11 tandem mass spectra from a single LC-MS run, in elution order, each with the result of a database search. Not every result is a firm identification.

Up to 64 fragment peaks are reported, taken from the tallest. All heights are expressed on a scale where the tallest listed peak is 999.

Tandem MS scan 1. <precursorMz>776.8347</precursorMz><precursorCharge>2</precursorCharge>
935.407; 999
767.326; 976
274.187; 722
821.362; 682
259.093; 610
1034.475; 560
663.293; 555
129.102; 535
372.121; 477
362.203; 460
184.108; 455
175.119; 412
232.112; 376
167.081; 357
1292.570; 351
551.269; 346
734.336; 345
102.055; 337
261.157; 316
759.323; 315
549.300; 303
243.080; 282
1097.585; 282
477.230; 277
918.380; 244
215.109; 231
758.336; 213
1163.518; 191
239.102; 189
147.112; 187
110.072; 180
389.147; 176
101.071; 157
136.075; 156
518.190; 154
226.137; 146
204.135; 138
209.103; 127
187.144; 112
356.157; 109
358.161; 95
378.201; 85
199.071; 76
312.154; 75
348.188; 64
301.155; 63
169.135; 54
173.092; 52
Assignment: QMEEVNSAGEDTGGK as its M+1 isotope
Posterior probability: 0.99
Ion assignments: a1 (101.071), immonium E (102.055), y1-H2O (129.102), y1 (147.112), y2 (204.135), a2 (232.112), b2-NH3 (243.080), internal EE (259.093), y3 (261.157), internal EEV (358.161), y4 (362.203), b3-NH3 (372.121), b3 (389.147), y5 (477.230), b4 (518.190), y7 (663.293), y8 (734.336), parent-H2O^2 (767.326), y9 (821.362), y10-NH3 (918.380), y10 (935.407), y11 (1034.475), y12 (1163.518), y13 (1292.570)

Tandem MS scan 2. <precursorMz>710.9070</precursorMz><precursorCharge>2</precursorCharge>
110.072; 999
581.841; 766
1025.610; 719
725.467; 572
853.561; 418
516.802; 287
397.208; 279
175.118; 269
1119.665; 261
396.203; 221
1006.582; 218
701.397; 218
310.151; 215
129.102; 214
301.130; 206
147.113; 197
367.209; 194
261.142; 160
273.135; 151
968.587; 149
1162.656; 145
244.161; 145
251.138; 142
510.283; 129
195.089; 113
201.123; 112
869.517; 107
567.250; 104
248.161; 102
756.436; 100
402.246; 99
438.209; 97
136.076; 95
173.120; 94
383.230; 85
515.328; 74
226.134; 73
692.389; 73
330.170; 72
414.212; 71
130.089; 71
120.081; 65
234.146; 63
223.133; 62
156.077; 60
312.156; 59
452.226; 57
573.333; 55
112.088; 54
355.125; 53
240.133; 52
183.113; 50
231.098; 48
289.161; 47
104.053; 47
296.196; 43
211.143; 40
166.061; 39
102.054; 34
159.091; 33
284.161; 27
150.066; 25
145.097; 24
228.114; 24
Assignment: GSIHGDKPIIINR as its M+1 isotope
Posterior probability: 0.99
Ion assignments: immonium H (110.072), immonium R-NH3 (112.088), y1 (175.118), internal SI-H2O (183.113), internal HG (195.089), internal SI (201.123), internal PI (211.143), b3-H2O (240.133), y2 (289.161), y3 (402.246), internal HGDK (438.209), b5 (452.226), y4 (515.328), b6 (567.250), y10^2 (581.841), parent-H2O^2 (701.397), y6 (725.467), y7 (853.561), y8 (968.587), y9 (1025.610), y10 (1162.656)

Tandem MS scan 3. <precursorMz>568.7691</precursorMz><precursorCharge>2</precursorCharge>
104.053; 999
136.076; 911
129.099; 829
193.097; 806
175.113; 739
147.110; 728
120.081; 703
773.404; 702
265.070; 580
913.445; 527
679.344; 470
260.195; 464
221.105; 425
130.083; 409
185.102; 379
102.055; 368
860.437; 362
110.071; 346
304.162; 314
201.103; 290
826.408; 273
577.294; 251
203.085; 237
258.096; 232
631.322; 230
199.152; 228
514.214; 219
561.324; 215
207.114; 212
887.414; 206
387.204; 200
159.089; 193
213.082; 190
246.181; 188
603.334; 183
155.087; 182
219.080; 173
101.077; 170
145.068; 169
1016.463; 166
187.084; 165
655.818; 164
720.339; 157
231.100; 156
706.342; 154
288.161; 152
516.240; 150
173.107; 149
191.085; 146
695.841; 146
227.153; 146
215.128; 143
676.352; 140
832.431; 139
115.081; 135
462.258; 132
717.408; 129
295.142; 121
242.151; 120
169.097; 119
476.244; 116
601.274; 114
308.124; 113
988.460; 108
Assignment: GSMSPDVSDLK as its M+1 isotope
Posterior probability: 0.99
Ion assignments: immonium M (104.053), y1 (147.110), y2 (260.195), y7^2 (387.204), y4 (462.258), internal PDVSD (514.214), y5 (561.324), y6 (676.352), y7 (773.404), y8 (860.437)

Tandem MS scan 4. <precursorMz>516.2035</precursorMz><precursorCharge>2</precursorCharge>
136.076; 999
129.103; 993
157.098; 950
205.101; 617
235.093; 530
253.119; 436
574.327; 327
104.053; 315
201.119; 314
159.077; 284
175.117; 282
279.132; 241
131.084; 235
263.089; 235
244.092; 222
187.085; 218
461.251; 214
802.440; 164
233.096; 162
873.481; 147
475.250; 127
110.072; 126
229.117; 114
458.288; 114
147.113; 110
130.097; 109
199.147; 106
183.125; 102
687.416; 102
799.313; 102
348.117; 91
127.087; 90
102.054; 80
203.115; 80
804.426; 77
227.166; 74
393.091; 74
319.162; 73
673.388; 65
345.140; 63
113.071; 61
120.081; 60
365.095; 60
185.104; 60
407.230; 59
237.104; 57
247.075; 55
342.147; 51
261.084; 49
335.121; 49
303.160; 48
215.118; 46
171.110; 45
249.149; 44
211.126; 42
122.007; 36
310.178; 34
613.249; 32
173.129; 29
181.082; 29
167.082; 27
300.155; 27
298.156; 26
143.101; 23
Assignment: TMDAGC(+45.99)KPY
Posterior probability: 0.70
Ion assignments: immonium M (104.053), immonium Y (136.076), a2 (205.101), b2 (233.096), internal DAG (244.092), y2 (279.132), internal GC(+45.99)K (335.121), internal DAGC(+45.99) (393.091), y3 (407.230), y5 (613.249), y7 (799.313)

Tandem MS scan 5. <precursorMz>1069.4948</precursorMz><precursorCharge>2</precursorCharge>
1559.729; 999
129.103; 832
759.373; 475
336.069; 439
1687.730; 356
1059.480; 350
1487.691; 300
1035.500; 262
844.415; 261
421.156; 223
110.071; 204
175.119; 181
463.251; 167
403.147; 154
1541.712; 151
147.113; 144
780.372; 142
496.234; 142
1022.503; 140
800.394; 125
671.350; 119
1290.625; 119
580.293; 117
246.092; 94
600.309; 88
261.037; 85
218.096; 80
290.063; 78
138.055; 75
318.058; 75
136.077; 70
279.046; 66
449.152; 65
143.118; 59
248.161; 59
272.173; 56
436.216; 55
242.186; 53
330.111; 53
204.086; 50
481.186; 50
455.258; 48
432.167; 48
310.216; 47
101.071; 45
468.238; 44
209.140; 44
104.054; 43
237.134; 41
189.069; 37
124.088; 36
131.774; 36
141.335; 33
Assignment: EC(+45.99)GIKPGDVEYVEAHGTGTK as its M+2 isotope
Posterior probability: 0.99
Ion assignments: immonium H (110.071), y1-H2O (129.103), immonium Y (136.077), y1 (147.113), internal IK (242.186), y2 (248.161), b2-H2O (261.037), b2 (279.046), b3-H2O (318.058), b3 (336.069), a4 (421.156), b4 (449.152), y5 (463.251), y6 (600.309), y7 (671.350), y15^2 (780.372), y8 (800.394), y16^2 (844.415), parent-H2O^2 (1059.480), y12 (1290.625), y15-H2O (1541.712), y15 (1559.729)

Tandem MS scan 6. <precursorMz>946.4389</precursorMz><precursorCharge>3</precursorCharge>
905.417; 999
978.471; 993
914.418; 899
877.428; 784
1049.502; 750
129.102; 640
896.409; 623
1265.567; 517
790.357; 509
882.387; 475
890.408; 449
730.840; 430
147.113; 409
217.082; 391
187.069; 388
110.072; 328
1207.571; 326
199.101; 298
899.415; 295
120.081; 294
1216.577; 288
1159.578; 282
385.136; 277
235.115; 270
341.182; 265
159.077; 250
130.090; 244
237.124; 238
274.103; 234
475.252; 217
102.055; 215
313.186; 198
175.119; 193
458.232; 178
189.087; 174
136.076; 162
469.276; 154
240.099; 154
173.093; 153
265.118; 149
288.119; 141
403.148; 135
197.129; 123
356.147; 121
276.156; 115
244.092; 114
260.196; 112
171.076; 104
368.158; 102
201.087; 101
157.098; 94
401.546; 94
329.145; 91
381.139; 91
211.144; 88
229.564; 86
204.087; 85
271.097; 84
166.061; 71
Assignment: GESEPSGVKPEEELTSEATSSVEQAEK as its M+3 isotope
Posterior probability: 0.90
Ion assignments: immonium E (102.055), y1-H2O (129.102), y1 (147.113), a2 (159.077), b2 (187.069), b3 (274.103), y2 (276.156), internal SEA (288.119), internal EQA (329.145), internal PSGV (341.182), internal PEE (356.147), b4-H2O (385.136), b4 (403.148), y4-NH3 (458.232), internal PSGVK (469.276), y4 (475.252), y8 (877.428), y9 (978.471), y10 (1049.502), y23-H2O^2 (1207.571), y23^2 (1216.577), y12 (1265.567)

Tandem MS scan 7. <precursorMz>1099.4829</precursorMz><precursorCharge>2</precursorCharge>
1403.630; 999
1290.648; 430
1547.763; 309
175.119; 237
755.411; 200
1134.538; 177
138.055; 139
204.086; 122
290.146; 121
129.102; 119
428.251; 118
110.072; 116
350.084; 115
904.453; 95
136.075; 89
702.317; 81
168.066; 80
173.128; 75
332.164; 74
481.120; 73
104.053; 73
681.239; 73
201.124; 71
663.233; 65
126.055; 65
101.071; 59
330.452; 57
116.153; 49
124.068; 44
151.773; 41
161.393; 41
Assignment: SIMC(+45.99)AEIPTADDEEKLDDR as its M+1 isotope
Posterior probability: 0.90
Ion assignments: immonium M (104.053), a2 (173.128), y1 (175.119), b2 (201.124), y2 (290.146), b3 (332.164), internal C(+45.99)AE (350.084), b6-H2O (663.233), b6 (681.239), y12^2 (702.317), y12 (1403.630)

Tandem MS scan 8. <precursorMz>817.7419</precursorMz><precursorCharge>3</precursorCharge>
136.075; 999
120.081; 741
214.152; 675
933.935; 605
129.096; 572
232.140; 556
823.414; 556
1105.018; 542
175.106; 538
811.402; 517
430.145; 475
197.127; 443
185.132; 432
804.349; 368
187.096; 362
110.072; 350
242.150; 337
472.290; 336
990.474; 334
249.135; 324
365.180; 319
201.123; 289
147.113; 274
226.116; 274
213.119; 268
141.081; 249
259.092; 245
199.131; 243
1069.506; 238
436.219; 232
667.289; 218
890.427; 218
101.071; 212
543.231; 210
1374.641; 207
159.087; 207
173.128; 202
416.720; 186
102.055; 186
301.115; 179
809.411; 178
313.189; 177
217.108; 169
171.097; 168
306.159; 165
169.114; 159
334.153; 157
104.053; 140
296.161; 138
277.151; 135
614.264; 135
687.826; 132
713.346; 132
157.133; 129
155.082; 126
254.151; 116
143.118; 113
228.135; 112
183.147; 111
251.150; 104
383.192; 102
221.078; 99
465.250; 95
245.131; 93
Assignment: QLASALSYLEDKDLVHGNVC(+45.99)TK as its M+1 isotope
Posterior probability: 0.90
Ion assignments: a1 (101.071), immonium E (102.055), immonium H (110.072), immonium Y (136.075), y1 (147.113), a2 (214.152), b2 (242.150), b3-NH3 (296.161), b3 (313.189), y6^2 (334.153), b4-NH3 (383.192), y6 (667.289), y12^2 (687.826), y19^3 (713.346), y7 (804.349), parent-H2O^3 (811.402), y15^2 (890.427), y16^2 (933.935), y17^2 (990.474), y19^2 (1069.506), y20^2 (1105.018), y12 (1374.641)

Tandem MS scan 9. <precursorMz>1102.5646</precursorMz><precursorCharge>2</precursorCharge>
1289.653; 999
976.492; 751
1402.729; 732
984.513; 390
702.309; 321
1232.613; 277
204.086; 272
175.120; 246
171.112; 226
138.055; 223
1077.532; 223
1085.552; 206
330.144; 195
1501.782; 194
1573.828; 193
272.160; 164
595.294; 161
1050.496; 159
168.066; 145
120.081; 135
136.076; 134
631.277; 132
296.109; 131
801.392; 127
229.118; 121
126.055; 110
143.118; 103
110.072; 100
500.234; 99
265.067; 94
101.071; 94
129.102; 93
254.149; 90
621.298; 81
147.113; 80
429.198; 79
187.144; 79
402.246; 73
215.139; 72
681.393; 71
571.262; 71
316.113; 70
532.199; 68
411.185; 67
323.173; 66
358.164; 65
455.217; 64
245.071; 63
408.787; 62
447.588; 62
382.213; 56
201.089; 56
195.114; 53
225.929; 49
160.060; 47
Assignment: AVEEAMAVIGFTPEEVGAVQR as its M+1 isotope
Posterior probability: 0.90
Ion assignments: immonium Q (101.071), immonium F (120.081), a2 (143.118), b2 (171.112), y1 (175.120), internal EA (201.089), internal VE (229.118), a3 (272.160), y3 (402.246), b4-H2O (411.185), b4 (429.198), internal PEEV (455.217), b5 (500.234), b6 (631.277), b7 (702.309), b8 (801.392), y9 (984.513), y10 (1085.552), y11 (1232.613), y12 (1289.653), y13 (1402.729), y14 (1501.782)

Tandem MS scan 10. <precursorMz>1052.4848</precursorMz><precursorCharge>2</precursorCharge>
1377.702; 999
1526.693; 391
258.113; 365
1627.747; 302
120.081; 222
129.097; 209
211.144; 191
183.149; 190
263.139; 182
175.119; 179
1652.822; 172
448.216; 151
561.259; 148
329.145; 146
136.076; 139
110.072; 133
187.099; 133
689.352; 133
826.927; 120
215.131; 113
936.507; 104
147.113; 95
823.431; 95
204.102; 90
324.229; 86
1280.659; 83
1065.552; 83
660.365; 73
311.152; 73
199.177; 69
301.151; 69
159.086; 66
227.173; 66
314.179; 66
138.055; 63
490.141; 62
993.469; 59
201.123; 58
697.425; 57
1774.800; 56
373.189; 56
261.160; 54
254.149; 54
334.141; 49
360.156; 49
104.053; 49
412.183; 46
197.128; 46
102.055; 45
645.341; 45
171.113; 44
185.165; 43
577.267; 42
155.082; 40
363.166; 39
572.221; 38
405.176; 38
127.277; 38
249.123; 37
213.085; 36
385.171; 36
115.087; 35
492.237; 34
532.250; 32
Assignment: ADAAFTC(+45.99)PGSAELYVITGDR as its M+1 isotope
Posterior probability: 0.99
Ion assignments: immonium E (102.055), immonium F (120.081), immonium Y (136.076), internal PG (155.082), y1 (175.119), internal FT (249.123), b3 (258.113), internal YV (263.139), a4 (301.151), b4 (329.145), internal DAAF (405.176), y4 (448.216), b6 (577.267), y6 (660.365), y13^2 (689.352), y7 (823.431), y8 (936.507), y9 (1065.552), y12 (1280.659), y13 (1377.702), y14 (1526.693), y15 (1627.747), y16 (1774.800)

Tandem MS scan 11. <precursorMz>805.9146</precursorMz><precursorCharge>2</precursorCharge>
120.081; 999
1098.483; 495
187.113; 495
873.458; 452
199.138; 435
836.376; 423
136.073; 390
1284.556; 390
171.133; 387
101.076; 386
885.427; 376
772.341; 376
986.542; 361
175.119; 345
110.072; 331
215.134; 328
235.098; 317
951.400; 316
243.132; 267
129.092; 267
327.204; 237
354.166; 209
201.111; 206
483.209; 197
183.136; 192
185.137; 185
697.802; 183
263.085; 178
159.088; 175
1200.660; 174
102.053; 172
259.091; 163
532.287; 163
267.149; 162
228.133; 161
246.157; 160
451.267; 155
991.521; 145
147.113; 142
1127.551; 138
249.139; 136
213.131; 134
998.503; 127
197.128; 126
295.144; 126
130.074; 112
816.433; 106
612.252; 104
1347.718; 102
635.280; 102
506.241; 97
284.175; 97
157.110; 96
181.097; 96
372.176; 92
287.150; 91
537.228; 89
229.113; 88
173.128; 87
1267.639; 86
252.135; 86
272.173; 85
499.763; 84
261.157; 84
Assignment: C(+45.99)LFTLLGHLDYIR as its M+1 isotope
Posterior probability: 0.99
Ion assignments: immonium H (110.072), immonium F (120.081), immonium Y (136.073), y1-H2O (157.110), y1 (175.119), b2 (263.085), y3 (451.267), y6 (816.433), y7 (873.458), y8 (986.542), y10 (1200.660), y11 (1347.718)

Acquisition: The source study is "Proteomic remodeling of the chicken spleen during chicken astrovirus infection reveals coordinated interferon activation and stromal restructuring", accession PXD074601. Species sampled: Gallus gallus. Spleen homogenized in SDS buffer, FASP digestion with trypsin/LysC after TCEP reduction and MMTS alkylation; nanoAcquity UPLC RP-18 160 min gradient, Q Exactive, data-dependent top-12 MS/MS, label-free quantification. Recorded for this sample: strain: specific-pathogen-free White Leghorn; material: spleen; time: 4 days post-infection. The digest was prepared with trypsin. The instrument was Q Exactive.